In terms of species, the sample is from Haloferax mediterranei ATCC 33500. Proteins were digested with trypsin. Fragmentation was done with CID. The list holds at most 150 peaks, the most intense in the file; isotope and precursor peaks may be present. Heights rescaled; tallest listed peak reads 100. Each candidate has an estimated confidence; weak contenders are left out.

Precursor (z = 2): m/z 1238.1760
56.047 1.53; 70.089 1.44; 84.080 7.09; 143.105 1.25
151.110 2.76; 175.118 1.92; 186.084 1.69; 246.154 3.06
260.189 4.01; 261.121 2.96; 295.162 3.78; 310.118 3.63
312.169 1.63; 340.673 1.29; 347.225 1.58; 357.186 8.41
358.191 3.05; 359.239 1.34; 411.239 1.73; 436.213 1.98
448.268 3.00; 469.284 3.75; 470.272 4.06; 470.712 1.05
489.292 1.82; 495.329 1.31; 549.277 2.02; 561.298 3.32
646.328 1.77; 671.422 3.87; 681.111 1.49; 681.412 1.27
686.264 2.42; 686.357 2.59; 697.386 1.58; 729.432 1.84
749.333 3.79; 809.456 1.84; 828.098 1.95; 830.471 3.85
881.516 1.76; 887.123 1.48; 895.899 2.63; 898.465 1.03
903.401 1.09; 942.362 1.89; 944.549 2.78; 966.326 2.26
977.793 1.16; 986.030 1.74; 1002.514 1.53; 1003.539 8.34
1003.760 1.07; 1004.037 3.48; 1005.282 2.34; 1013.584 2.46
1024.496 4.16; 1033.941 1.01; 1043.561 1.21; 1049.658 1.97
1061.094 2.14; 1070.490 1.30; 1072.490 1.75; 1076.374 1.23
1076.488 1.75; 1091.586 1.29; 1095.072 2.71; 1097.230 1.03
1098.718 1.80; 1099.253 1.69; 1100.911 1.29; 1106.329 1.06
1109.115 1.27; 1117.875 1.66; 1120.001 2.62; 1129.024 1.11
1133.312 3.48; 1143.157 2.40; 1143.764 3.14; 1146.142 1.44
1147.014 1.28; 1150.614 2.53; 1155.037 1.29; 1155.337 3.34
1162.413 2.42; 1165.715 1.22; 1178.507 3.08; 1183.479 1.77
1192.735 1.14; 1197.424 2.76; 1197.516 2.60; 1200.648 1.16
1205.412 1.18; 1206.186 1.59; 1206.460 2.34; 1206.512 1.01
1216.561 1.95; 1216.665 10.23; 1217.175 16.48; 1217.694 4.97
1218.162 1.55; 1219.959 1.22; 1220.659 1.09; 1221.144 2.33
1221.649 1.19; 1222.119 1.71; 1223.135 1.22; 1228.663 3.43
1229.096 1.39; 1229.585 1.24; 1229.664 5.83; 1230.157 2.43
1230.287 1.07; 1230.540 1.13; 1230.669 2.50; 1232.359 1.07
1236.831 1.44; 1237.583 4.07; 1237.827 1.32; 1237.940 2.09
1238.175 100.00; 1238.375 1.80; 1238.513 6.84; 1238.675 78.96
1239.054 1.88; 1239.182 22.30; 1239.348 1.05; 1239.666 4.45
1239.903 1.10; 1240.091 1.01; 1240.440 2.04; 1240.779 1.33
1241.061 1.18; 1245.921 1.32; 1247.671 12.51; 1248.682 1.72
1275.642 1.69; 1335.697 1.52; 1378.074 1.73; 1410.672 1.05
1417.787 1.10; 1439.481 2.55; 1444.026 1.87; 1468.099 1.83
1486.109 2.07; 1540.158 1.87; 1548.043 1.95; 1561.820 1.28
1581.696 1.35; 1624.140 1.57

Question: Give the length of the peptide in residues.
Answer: Length: 23 residues.

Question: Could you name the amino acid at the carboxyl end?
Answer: Arginine (R)

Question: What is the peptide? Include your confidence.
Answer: GQK(+43.01)LPIFSGSGLPHNDLALQIAR
Assignment confidence: good
Other contenders: none found

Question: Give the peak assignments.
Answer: 175.118 y1, 186.084 b2, 246.154 y2, 357.186 b3, 358.191 b3 M+1, 359.239 y3, 469.284 y4-18, 470.272 b4, 495.329 int. K(+43.01)LPI, 549.277 b11-18^2+, 671.422 y6, 809.456 b7-18, 881.516 y8-18, 898.465 y17^2+, 986.030 b19-18^2+, 1003.539 y19^2+, 1004.037 y19^2+ M+1, 1013.584 y9, 1150.614 y10, 1200.648 y22-18^2+, 1228.663 b12, 1229.664 parent-17^2+, 1230.157 parent-17^2+ M+1, 1230.669 parent-17^2+ M+2, 1238.175 parent^2+, 1238.675 parent^2+ M+1, 1239.182 parent^2+ M+2, 1247.671 y11, 1248.682 y11 M+1, 1417.787 y13, 1561.820 y15

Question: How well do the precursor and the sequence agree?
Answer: The m/z calculates to 1238.1770, so the error is -0.8 ppm.

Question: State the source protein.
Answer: A-type ATP synthase subunit B (atpB, I3R1D2), residues 142 to 164.

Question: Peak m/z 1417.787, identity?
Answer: That's y13 at m/z 1417.787, in other words the last 13 residues (GLPHNDLALQIAR), charge 1+.

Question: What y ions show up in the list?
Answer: y1, y2, y3, y6, y9, y10, y11, y13, y15, y17 and y19.